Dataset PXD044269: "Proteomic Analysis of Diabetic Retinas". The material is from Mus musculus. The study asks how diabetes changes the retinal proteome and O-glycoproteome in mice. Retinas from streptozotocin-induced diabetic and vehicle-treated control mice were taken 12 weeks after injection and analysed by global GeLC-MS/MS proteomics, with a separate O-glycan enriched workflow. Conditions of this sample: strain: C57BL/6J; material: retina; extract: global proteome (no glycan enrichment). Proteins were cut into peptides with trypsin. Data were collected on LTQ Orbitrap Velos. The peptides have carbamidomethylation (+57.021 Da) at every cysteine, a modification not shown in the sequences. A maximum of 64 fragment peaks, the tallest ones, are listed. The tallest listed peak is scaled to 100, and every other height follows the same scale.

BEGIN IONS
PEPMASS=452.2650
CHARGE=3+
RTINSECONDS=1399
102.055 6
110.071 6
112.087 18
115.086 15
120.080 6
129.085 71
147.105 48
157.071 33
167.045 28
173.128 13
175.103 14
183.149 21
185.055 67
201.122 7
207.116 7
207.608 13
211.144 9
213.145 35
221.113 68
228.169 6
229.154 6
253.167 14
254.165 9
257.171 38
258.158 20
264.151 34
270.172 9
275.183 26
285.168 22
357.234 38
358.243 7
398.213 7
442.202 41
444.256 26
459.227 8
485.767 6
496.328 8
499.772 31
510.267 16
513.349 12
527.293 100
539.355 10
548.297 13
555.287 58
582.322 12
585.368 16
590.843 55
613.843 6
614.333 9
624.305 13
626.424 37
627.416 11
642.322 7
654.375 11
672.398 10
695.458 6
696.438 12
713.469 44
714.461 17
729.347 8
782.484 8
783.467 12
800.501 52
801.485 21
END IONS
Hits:
  RTD(-h2o)SLSSLRPIK (prob. 0.55)
  RTDS(-h2o)LSSLRPIK (prob. 0.20)
  RT(-h2o)DSLSSLRPIK (prob. 0.10)
The site of the modification is ambiguous.
Source protein: Beta-crystallin B2 (Crybb2, P62696)
Protein's organism: Mus musculus
Precursor neutral mass: 1353.773 Da
Marked peaks for the first candidate:
m/z 527.293: a5
m/z 555.287: b5
m/z 590.843: y11-H2O^2
m/z 800.501: y7
m/z 713.469: y6
m/z 442.202: b4
m/z 357.234: y6^2
m/z 626.424: y5
m/z 499.772: b9^2
m/z 444.256: internal-SSLR
m/z 258.158: b2
m/z 112.087: Imm-R-NH3
m/z 548.297: b10^2
m/z 624.305: b6-H2O
m/z 696.438: y6-NH3
m/z 783.467: y7-NH3
m/z 513.349: y4
m/z 729.347: b7
m/z 496.328: y4-NH3
m/z 782.484: y7-H2O
m/z 642.322: b6
m/z 695.458: y6-H2O